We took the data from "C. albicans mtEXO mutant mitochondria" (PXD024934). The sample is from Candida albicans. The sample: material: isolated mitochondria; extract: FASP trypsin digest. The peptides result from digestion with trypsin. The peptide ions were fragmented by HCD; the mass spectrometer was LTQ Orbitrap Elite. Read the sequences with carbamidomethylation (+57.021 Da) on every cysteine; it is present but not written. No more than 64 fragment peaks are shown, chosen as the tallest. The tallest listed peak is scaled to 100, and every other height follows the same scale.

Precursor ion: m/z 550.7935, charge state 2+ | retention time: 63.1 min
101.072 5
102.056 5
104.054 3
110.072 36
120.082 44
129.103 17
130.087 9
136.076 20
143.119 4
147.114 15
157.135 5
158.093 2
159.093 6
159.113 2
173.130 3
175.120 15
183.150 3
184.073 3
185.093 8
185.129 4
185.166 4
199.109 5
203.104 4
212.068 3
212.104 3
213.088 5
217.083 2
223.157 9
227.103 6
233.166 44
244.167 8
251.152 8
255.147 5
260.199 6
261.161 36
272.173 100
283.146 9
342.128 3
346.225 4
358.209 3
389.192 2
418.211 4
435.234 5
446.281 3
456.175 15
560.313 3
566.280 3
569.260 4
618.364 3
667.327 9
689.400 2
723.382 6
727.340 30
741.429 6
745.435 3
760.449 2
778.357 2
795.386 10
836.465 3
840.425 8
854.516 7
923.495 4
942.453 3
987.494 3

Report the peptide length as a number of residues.
It contains 9 residues.

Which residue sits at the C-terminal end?
Arginine, symbol R.

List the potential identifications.
IFLPENDPR
Estimated probability: 98%

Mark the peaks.
y1	175.12
y2	272.17
y6	727.34
y7	840.43
y8	987.49
b2	261.16
y1-17	158.09
y2-17	255.15
a2	233.17
int. DP-28	185.09
int. PE-28	199.11
int. DP	213.09
int. PE	227.10
int. PEND	456.18
imm E	102.06
imm F	120.08

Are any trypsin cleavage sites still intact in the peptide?
The peptide contains none.

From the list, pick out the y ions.
y1, y2, y6, y7 and y8.